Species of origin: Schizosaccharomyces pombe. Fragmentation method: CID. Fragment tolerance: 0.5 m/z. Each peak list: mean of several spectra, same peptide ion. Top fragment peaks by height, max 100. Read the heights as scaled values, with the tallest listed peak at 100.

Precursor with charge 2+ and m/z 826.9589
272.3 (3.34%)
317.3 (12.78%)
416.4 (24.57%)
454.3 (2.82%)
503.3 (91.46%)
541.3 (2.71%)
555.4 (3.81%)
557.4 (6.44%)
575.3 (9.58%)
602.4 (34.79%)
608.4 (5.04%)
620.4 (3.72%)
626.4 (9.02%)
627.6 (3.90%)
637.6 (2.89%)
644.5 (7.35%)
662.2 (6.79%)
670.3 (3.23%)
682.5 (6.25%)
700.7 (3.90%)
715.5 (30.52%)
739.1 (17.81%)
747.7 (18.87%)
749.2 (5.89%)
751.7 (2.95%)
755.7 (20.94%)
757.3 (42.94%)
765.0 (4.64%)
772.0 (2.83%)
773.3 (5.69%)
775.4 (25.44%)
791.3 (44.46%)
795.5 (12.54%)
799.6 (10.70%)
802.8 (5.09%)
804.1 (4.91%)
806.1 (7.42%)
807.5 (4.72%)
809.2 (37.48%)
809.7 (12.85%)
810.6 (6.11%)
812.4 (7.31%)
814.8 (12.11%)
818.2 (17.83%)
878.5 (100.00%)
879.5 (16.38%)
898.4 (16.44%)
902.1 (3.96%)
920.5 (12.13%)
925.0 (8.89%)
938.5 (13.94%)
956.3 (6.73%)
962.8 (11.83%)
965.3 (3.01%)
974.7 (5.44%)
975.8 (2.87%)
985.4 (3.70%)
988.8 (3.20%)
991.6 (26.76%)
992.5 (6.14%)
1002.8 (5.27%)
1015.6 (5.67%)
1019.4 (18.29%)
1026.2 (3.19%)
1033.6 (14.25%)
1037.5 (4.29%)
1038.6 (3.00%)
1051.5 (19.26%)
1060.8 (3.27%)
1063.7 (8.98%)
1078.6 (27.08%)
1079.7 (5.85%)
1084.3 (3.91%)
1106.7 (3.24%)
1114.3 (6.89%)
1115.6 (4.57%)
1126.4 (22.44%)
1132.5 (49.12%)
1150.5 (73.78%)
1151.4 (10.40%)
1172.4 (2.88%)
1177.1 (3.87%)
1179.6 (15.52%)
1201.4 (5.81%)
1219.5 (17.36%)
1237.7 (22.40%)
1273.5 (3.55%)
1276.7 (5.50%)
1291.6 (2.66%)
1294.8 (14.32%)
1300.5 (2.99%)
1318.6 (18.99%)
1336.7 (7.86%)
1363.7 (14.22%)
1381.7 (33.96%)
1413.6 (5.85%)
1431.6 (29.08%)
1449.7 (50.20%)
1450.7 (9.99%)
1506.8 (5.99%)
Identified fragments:
- y_3 +IGK, 317.3
- y_4 +V, 416.4
- y_5 +S, 503.3
- y_6 +V, 602.4
- y_7 +L, 715.5
- y_8 +Y, 878.5
- y_9 +I, 991.6
- y_10 +S, 1078.6
- y_11 +T, 1179.6
- y_12 +D, 1294.8
- y_13 +S, 1381.7
- b_6, 575.3
- b_7 +S, 662.2
- b_8 +I, 775.4
- b_9 +Y, 938.5
- b_10 +L, 1051.5
- b_11 +V, 1150.5
- b_12 +S, 1237.7
- b_13 +V, 1336.7
- b_14 +I, 1449.7
- b_15 +G, 1506.8
- y_12-18, 1276.7
- y_13-18, 1363.7
- y_14-18^2, 739.1
- b_8-18, 757.3
- b_9-18, 920.5
- b_10-18, 1033.6
- b_11-18, 1132.5
- b_13-18, 1318.6
- precursor-18^2, 818.2
- y_8 13C, 879.5
- y_9 13C, 992.5
- y_10 13C, 1079.7
- b_11 13C, 1151.4
- b_14 13C, 1450.7
Hits:
  SAISDTSIYLVSVIGK	almost certain, 99%
Chemical formula: C74H125N17O25; Calculated monoisotopic mass: 1651.9033 Da; Intensity explained: 63%; Source protein: Cullin-associated NEDD8-dissociated protein 1 (knd1, Q9P3A8); Protein positions: 433-448; Taxon: Schizosaccharomyces pombe; Order taken from the database: S1-I3